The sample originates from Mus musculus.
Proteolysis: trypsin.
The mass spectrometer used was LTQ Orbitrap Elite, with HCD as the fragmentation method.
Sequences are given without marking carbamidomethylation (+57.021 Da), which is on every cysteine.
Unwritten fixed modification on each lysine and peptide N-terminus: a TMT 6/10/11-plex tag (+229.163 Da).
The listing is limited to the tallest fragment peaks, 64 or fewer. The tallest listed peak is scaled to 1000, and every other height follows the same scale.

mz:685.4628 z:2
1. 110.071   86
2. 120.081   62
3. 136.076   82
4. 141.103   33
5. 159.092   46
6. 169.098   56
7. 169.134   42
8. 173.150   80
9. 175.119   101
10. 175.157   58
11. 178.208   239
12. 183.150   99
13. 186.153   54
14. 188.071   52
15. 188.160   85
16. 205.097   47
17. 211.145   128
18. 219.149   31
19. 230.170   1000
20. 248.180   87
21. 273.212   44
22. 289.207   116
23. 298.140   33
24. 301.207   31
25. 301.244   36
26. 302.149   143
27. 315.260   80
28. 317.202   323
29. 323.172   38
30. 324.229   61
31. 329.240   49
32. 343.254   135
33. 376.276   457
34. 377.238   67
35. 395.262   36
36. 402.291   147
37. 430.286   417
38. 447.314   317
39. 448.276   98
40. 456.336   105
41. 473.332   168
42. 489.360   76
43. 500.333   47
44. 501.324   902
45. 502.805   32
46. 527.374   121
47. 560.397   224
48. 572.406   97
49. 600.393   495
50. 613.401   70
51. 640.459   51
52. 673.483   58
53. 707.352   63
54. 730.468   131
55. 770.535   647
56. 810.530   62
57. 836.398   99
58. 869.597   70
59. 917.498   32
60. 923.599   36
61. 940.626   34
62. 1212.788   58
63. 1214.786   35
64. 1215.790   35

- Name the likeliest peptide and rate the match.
  SLAVPIIAK (0.99)

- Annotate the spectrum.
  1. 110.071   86 none
2. 120.081   62 none
3. 136.076   82 none
4. 141.103   33 none
5. 159.092   46 none
6. 169.098   56 none
7. 169.134   42 none
8. 173.150   80 none
9. 175.119   101 none
10. 175.157   58 none
11. 178.208   239 none
12. 183.150   99 int. PI-CO
13. 186.153   54 none
14. 188.071   52 none
15. 188.160   85 none
16. 205.097   47 none
17. 211.145   128 int. PI
18. 219.149   31 none
19. 230.170   1000 intact tag
20. 248.180   87 none
21. 273.212   44 none
22. 289.207   116 a1+
23. 298.140   33 none
24. 301.207   31 none
25. 301.244   36 none
26. 302.149   143 none
27. 315.260   80 none
28. 317.202   323 b1+
29. 323.172   38 none
30. 324.229   61 int. PII
31. 329.240   49 none
32. 343.254   135 none
33. 376.276   457 y1+
34. 377.238   67 none
35. 395.262   36 none
36. 402.291   147 a2+
37. 430.286   417 b2+
38. 447.314   317 y2+
39. 448.276   98 none
40. 456.336   105 none
41. 473.332   168 a3+
42. 489.360   76 none
43. 500.333   47 none
44. 501.324   902 b3+
45. 502.805   32 none
46. 527.374   121 none
47. 560.397   224 y3+
48. 572.406   97 none
49. 600.393   495 b4+
50. 613.401   70 none
51. 640.459   51 none
52. 673.483   58 y4+
53. 707.352   63 none
54. 730.468   131 none
55. 770.535   647 y5+
56. 810.530   62 b6+
57. 836.398   99 none
58. 869.597   70 y6+
59. 917.498   32 none
60. 923.599   36 none
61. 940.626   34 none
62. 1212.788   58 none
63. 1214.786   35 none
64. 1215.790   35 none

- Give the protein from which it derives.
  Titin (Ttn, A2ASS6), residues 25005 to 25013; number of other genes with the same peptide: 1.

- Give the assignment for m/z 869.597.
  m/z 869.597 corresponds to y6+, i.e. the last 6 residues (VPIIAK), charge 1+.

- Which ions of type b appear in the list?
  b1, b2, b3, b4 and b6.